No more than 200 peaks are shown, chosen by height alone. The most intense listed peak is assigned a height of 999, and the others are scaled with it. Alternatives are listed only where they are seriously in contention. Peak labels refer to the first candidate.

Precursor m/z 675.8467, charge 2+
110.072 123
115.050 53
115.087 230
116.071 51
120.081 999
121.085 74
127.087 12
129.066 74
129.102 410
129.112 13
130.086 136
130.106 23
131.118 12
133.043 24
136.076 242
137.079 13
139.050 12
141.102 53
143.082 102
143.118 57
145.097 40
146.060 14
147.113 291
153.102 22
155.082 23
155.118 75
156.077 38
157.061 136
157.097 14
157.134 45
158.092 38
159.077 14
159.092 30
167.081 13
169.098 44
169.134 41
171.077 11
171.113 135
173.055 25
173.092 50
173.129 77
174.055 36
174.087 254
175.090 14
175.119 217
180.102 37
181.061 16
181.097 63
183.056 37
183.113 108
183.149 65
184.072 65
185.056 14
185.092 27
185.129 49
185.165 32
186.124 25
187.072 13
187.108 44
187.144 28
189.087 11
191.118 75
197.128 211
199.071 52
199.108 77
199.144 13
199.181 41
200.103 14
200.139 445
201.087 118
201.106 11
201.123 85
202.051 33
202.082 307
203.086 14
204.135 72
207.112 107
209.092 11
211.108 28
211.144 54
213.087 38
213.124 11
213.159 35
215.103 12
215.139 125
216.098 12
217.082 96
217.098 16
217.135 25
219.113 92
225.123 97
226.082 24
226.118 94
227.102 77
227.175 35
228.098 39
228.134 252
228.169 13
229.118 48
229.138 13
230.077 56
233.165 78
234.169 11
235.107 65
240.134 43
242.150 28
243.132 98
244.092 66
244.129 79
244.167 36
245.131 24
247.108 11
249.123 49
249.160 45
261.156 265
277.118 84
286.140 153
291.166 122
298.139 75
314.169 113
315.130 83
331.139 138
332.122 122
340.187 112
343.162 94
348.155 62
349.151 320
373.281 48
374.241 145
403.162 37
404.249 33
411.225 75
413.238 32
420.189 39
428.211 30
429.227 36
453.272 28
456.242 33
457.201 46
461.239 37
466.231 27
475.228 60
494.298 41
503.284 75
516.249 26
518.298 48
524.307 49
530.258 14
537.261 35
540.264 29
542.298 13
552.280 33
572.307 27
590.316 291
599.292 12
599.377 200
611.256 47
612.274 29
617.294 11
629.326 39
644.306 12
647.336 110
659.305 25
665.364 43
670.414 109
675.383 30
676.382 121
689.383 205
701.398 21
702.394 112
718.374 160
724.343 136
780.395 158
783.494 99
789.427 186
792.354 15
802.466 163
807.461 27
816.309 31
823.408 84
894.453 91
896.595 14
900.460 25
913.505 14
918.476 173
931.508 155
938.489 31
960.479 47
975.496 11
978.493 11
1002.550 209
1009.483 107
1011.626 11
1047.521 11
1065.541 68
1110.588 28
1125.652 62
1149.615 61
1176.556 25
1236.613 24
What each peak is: 120.081 imm F, 121.085 imm F 13C, 129.102 y1-H2O, 130.086 y1-NH3, 130.106 y1-H2O 13C, 147.113 y1, 174.087 a2, 175.090 a2 13C, 184.072 b2-H2O, 185.056 b2-NH3, 202.082 b2, 203.086 b2 13C, 244.129 y2-NH3, 245.131 y2-NH3 13C, 261.156 y2, 314.169 internal-AEL, 331.139 b3-H2O, 332.122 b3-NH3, 348.155 internal-FAE, 349.151 b3, 374.241 y3, 403.162 b4-NH3, 413.238 internal-AELV, 420.189 b4, 461.239 internal-FAEL, 503.284 y4, 572.307 y5-H2O, 590.316 y5, 644.306 b6-H2O, 689.383 y6, 802.466 y7, 913.505 y8-H2O, 931.508 y8, 1002.550 y9, 1149.615 y10
Sequences that fit:
* NSFAELVSELNK (confident)
Monoisotopic mass: 1349.6827 Da
Share of listed intensity explained: 35%
Bonds covered: 10 of 11
Neutral mass: 1349.679 Da
Order not shown by the fragments: N1-S2

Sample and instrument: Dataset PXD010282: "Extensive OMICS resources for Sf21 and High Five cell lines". The study's record names Spodoptera frugiperda and Trichoplusia ni. Cell pellets lysed by sonication in RapiGest, reduced/alkylated, TCA precipitated, LysC/trypsin digested, HLB desalted, offline high-pH RP fractionation into 10 pooled fractions; nanoLC-MS/MS DDA HCD on Orbitrap Fusion Lumos. Sample details: strain: Sf21; material: cells; extract: tryptic peptides, high pH reversed-phase prefractionated; method: MaxQuant Andromeda peak list, HCD FTMS. Proteins were subjected to digestion with trypsin. Note that fragments of known charge are reported as if singly charged.